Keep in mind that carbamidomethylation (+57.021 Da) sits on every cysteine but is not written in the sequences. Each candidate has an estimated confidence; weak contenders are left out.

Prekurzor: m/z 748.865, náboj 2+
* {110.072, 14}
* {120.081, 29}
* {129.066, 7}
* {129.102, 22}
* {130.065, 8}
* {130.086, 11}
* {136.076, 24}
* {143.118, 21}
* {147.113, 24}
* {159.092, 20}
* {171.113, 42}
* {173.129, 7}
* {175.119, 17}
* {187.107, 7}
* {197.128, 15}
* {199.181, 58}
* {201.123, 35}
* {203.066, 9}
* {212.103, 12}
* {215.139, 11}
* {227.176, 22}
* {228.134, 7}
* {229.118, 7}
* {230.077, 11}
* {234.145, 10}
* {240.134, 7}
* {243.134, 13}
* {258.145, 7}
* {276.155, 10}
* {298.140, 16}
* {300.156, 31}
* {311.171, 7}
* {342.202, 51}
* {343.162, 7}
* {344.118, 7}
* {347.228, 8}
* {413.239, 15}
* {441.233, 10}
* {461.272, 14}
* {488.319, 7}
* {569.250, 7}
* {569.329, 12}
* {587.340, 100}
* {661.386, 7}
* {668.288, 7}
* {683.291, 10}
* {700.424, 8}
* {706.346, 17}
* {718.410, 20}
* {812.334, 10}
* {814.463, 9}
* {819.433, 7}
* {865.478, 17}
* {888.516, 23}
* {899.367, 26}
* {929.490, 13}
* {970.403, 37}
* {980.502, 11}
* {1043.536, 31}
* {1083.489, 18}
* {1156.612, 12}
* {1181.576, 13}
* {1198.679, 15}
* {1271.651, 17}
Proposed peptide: DSLSNDFGSLNLSK (confident, 99%)
Mods: none | Molecular formula: C63H101N17O25 | Share of listed intensity explained: 19% | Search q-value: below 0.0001 | Neutral mass: 1495.715 Da | Residues the ladder does not order: D1-S2, S4-N5, S9-L10
What each peak is: imm. F (120.081), y1-H2O (129.102), y1-NH3 (130.086), y1 (147.113), b2 (203.066), y2 (234.145), b3-H2O (298.140), y3 (347.228), y4 (461.272), y6 (661.386), y7 (718.410), y8 (865.478), y9 (980.502), y11 (1181.576)

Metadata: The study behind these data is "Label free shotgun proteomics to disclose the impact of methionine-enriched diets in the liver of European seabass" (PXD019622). Organism of origin: Dicentrarchus labrax. Sample details: material: liver; time: 85 days of feeding. Digestion was done with trypsin. The instrument in this experiment was Q Exactive.